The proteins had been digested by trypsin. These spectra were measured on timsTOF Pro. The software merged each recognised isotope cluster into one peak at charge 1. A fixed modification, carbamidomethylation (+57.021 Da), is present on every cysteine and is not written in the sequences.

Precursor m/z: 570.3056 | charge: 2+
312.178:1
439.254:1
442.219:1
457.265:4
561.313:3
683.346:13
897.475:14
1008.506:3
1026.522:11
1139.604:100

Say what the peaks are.
y2 (312.178); y5 (683.346); y6 (897.475); y7 (1026.522); b3 (457.265); y7-18 (1008.506); b3-18 (439.254); prec (1139.604)

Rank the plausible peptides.
IEK[hydroxyisobutyryl]LEEHR (90%)

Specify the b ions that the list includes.
b3.

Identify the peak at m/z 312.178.
The signal at m/z 312.178 is annotated y2: the last 2 residues (HR), charge 1+.

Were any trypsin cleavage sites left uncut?
Count: 0.

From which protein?
Antiviral innate immune response receptor RIG-I (Rigi, Q6Q899), residues 97 to 104.